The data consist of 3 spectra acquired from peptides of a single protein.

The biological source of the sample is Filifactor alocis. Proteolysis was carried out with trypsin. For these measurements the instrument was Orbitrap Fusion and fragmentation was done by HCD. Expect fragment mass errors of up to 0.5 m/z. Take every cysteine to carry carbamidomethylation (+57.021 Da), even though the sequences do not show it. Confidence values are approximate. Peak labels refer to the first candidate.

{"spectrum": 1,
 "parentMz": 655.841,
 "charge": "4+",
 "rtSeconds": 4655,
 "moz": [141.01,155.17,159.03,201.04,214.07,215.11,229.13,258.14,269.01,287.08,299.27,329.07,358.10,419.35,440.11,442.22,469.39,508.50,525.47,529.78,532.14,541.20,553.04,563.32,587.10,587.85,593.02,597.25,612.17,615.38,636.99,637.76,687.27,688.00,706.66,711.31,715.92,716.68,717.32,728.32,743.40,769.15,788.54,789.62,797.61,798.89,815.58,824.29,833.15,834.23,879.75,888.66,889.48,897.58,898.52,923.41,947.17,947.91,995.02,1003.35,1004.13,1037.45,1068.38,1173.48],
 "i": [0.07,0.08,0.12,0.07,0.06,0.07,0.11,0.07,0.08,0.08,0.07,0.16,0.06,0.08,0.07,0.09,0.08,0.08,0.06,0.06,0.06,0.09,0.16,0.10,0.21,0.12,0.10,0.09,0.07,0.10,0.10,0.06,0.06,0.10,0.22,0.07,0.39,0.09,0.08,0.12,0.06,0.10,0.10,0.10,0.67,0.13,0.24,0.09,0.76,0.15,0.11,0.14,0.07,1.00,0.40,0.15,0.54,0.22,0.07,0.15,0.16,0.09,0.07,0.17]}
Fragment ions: 563.32 -> y4, 923.41 -> y8, 636.99 -> y11^2 +VHI, 687.27 -> y12^2 +T, 715.92 -> y13^2 +G, 797.61 -> y14^2 +Y, 532.14 -> y14^3, 833.15 -> y15^2 +A, 897.58 -> y16^2 +E, 947.17 -> y17^2 +V, 1003.35 -> y18^2 +I, 159.03 -> b2 +GT, 287.08 -> b3 +Q, 358.10 -> b4 +A, 728.32 -> b7 +EQI, 717.32 -> y6-H2O, 788.54 -> y14-H2O^2, 888.66 -> y16-H2O^2, 141.01 -> b2-H2O, 269.01 -> b3-H2O, 597.25 -> b6-H2O, 711.31 -> b7-NH3, 615.38 -> b12-H2O^2 or b6, 1173.48 -> b11-NH3 or y10
Interpretation: GTQAEQIVEAYGTVHISTGDIFRK
Conf.: 0.99

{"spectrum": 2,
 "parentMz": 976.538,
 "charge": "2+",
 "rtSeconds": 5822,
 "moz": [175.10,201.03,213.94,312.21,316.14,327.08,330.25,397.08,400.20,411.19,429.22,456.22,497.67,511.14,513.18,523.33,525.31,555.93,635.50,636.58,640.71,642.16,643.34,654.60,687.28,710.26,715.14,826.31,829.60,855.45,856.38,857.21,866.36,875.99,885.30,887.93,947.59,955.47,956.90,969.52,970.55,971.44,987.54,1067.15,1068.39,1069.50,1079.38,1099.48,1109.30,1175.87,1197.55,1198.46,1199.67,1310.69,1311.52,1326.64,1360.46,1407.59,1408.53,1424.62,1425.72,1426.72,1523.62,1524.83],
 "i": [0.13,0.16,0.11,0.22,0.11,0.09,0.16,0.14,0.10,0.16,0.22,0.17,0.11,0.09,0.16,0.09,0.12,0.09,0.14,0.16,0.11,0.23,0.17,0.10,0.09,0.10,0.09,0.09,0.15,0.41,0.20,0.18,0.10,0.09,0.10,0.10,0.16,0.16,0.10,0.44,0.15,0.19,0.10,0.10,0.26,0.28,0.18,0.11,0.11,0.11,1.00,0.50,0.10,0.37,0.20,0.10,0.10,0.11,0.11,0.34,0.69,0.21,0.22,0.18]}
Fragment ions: 175.10 -> y1 +R, 855.45 -> y7, 969.52 -> y8 +N, 1068.39 -> y9 +V, 1197.55 -> y10 +E, 1310.69 -> y11 +I, 1424.62 -> y12 +N, 1523.62 -> y13 +V, 330.25 -> b3 +IDT, 429.22 -> b4 +V, 642.16 -> b6 +VN, 400.20 -> y3-NH3, 513.18 -> y4-NH3, 1407.59 -> y12-NH3, 312.21 -> b3-H2O, 411.19 -> b4-H2O, 866.36 -> b8-H2O, 1079.38 -> b10-H2O, 201.03 -> a2, 856.38 -> y7 13C, 970.55 -> y8 13C, 1198.46 -> y10 13C, 1311.52 -> y11 13C, 1408.53 -> y12-NH3 13C
Interpretation: IDTVVNIEVNPDILIER
Conf.: 0.99

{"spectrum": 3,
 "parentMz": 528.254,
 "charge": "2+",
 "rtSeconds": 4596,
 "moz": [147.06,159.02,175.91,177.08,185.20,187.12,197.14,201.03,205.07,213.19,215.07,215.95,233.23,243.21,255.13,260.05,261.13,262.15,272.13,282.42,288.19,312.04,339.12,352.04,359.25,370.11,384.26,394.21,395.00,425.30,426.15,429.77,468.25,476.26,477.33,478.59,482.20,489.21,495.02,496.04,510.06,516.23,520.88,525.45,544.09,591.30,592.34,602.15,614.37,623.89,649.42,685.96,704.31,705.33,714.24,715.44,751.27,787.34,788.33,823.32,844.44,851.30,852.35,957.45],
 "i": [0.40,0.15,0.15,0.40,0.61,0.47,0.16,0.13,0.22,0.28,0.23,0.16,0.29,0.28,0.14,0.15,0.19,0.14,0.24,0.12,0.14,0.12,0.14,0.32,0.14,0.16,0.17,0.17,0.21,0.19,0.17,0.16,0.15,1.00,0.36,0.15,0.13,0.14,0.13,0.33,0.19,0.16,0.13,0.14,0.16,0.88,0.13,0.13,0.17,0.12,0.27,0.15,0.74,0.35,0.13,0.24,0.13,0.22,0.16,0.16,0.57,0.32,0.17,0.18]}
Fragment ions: 272.13 -> y2 +PR, 476.26 -> y4 +GF, 591.30 -> y5 +D, 704.31 -> y6 +L, 851.30 -> y7 +M[+15.9949], 205.07 -> b2 +GF, 352.04 -> b3 +M[+15.9949], 255.13 -> y2-NH3, 187.12 -> b2-H2O, 177.08 -> a2, 477.33 -> y4 13C, 592.34 -> y5 13C, 705.33 -> y6 13C, 852.35 -> y7 13C
Interpretation: GFM[+15.9949]LDGFPR
Conf.: 0.98

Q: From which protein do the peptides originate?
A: Adenylate kinase (adk, D6GQ51).

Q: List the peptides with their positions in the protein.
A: GTQAEQIVEAYGTVHISTGDIFRK (14-37), GFMLDGFPR (80-88), IDTVVNIEVNPDILIER (107-123).

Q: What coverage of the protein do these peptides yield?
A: The sequence coverage is 50 of 216 residues, equal to 23%.